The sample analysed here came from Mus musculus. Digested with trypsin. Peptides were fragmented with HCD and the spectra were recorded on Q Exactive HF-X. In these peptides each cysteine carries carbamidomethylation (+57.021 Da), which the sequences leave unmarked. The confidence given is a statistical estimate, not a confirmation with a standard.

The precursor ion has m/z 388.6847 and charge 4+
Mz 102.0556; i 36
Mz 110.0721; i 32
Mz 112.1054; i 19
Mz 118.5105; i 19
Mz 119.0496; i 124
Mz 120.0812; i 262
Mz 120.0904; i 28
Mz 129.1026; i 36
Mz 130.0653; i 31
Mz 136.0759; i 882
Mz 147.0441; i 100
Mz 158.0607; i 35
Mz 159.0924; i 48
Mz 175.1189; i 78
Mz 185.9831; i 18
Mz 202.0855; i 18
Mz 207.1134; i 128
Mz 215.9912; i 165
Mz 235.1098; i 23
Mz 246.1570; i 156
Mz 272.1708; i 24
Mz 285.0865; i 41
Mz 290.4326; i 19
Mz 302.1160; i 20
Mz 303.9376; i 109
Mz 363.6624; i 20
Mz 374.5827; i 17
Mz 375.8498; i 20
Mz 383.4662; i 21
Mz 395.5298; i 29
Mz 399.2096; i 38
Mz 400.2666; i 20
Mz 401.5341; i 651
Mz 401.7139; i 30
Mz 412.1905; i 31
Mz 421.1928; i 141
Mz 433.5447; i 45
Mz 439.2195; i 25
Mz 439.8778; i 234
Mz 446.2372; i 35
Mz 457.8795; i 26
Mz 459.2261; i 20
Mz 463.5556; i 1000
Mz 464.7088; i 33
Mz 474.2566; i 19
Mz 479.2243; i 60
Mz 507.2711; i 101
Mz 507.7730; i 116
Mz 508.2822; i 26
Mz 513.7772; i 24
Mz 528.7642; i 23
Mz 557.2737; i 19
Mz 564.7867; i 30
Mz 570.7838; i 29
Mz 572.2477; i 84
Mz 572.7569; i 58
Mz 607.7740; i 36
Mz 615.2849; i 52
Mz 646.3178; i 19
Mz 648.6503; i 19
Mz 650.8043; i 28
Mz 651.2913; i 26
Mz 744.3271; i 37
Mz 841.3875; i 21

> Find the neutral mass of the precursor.
Computed: 1550.710 Da. Method: (m/z − 1.00728) × 4.

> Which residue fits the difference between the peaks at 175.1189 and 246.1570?
Gap of 71.0381 observed, consistent with residue mass 71.0371 for alanine (A).

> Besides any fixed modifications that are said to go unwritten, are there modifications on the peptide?
None.

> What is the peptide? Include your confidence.
YADERDRAEAEAR
Certainty: secure
Not ruled out: none found

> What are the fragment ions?
y1 at 175.12, y2 at 246.16, y4 at 446.24, y6 at 646.32, y7++ at 401.71, y8++ at 459.23, y10+++ at 401.53, y11+++ at 439.88, y12+++ at 463.56, b2 at 235.11, y5-H2O at 557.27, y9-NH3++ at 528.76, y11-NH3++ at 650.80, a2 at 207.11, Imm-E at 102.06, Imm-Y at 136.08

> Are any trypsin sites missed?
Yes, 2; the enzyme did not cut after R5 and R7.

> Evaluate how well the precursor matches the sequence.
The theoretical m/z is 388.6841, which gives an error of +1.5 ppm.

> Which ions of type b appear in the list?
b2.